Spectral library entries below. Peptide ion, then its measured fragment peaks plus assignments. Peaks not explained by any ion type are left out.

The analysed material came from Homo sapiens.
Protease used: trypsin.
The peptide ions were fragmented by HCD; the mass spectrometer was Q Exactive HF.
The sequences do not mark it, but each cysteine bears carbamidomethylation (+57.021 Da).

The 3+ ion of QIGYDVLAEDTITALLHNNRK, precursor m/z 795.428
197.129/52 int(TI-H2O),214.155/100 a2,215.139/13 int(TI),225.123/13 b2-NH3,242.150/28 b2,299.172/13 b3,336.120/63 int(GYD),445.210/17 b4-NH3,531.304/32 y4,559.251/20 b5-H2O,
560.237/58 b5-NH3,640.877/18 y11++,659.308/15 b6-NH3,668.360/79 y5,698.389/20 y12++,762.914/24 y13++,771.406/14 b7-H2O,789.422/60 b7,798.430/84 y14++,846.468/15 y15-NH3++,
854.972/87 y15++,894.541/50 y7,904.507/43 y16++,962.020/39 y17++,962.520/61 y17++ 13C,965.575/38 y8,1043.550/13 y18++,1063.557/17 y19-NH3++,1066.613/84 y9,1072.063/77 y19++,
1086.511/14 b10-H2O,1179.709/20 y10,1187.563/14 b11-H2O,1280.751/18 y11,1395.776/22 y12,1524.822/20 y13,1595.854/25 y14
Confidence: very strong

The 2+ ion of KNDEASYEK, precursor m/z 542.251
84.045/11 Imm-E-H2O,84.081/94 Imm-K-NH3,87.056/5 Imm-N,101.108/8 a1,102.055/16 Imm-E,129.102/100 y1-H2O,130.087/17 y1-NH3,136.076/11 Imm-Y,147.113/32 y1,226.117/7 b2-NH3,
258.144/10 y2-H2O,276.155/7 y2,533.240/15 prec-H2O++,533.738/32 prec-NH3++,597.283/7 y5,726.321/7 y6,841.360/11 y7,938.375/7 y8-NH3,955.398/25 y8
Confidence: very strong

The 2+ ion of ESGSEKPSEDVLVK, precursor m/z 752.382
129.102/69 y1-H2O,130.087/25 y1-NH3,147.113/50 y1,199.072/12 b2-H2O,217.083/8 b2,240.135/14 int(EK-H2O),246.182/35 y2,258.147/11 int(EK),343.128/13 b4-H2O,359.268/13 y3,
361.138/6 b4,429.166/10 int(PSED),458.335/17 y4,472.171/12 b5-H2O,490.181/7 b5,523.722/8 b10++,528.232/8 int(PSEDV),573.254/6 b11++,573.752/8 b11++ 13C,618.266/8 b6,
641.317/12 int(PSEDVL),644.349/10 y12++,687.862/16 y13++,743.377/59 prec-H2O++,868.480/6 y8-H2O,886.488/100 y8,1014.581/19 y9,1028.421/6 b10-H2O,1046.427/28 b10,1127.494/9 b11-H2O,
1143.644/6 y10,1145.503/35 b11,1240.575/7 b12-H2O,1258.585/27 b12,1357.661/8 b13
Confidence: very strong

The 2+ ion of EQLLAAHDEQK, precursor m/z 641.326
101.071/26 Imm-Q,102.055/24 a1,110.072/26 Imm-H,129.102/63 y1-H2O,130.086/20 y1-NH3,147.113/36 y1,157.134/13 int(LA-CO),185.129/9 int(LA),240.098/68 b2-H2O,241.079/14 b2-NH3,
258.109/88 b2,258.144/13 y2-NH3,275.172/13 y2,353.183/63 b3-H2O,371.192/33 b3,386.206/11 y3-H2O,395.168/8 int(AAHD),404.214/10 y3,453.174/8 int(AHDE),456.234/8 y8++,
466.270/14 b4-H2O,512.774/8 y9++,519.240/20 y4,568.290/9 y10-NH3++,632.324/33 prec-H2O++,656.300/40 y5,727.338/57 y6,745.397/9 b7-H2O,780.370/8 y7-H2O,781.354/12 y7-NH3,
798.373/100 y7,878.437/9 b8,911.456/76 y8,989.477/9 b9-H2O,1024.543/52 y9,1135.565/8 y10-NH3
Confidence: very strong

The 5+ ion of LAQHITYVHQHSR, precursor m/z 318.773
110.072/100 Imm-H,136.076/52 Imm-Y,157.134/6 a2,175.119/20 y1,200.105/6 y3++,223.155/9 int(HI-CO),251.151/7 int(HI),255.133/10 y6+++,255.625/10 y4-NH3++,262.151/27 y2,
265.119/12 int(TY),332.669/70 y5++,337.164/17 int(AQH),382.202/34 y6++,399.210/42 y3,426.554/14 y10+++,505.254/7 y8-H2O++,509.256/6 y4-H2O,514.257/38 y8++,527.270/61 y4,
570.802/24 y9++,664.326/38 y5,763.394/11 y6
Confidence: very strong